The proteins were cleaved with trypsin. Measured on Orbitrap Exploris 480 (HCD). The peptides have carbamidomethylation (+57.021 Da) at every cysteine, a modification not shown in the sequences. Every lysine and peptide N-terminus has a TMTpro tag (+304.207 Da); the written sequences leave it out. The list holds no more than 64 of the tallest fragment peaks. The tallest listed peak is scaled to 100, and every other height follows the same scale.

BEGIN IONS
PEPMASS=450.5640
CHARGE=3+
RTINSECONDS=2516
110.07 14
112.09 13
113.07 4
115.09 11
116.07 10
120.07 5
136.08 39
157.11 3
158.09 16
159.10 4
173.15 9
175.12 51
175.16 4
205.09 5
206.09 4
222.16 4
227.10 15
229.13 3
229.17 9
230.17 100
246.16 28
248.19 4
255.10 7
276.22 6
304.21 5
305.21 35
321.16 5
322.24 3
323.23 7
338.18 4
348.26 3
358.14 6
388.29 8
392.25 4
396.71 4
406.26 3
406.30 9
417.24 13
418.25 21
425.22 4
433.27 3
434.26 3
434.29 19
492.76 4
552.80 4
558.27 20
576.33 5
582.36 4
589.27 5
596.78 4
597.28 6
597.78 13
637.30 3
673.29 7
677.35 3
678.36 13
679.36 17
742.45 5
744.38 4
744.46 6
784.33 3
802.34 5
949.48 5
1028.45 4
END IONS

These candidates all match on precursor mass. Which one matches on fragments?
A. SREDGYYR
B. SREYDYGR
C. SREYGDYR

SREDGYYR (A). Matches (b and y ions) = 8 for A, 4 for B and 5 for C.

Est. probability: 99%
Matched peaks: imm(R-NH3) at 112.09; imm(Y) at 136.08; y1-H2O at 157.11; y1-NH3 at 158.09; y1 at 175.12; tag ion at 305.21; y2-NH3 at 321.16; y2 at 338.18; b1 at 392.25; b4++ at 396.71; b5++ at 425.22; y4 at 558.27; y5 at 673.29; y6-H2O at 784.33; y6 at 802.34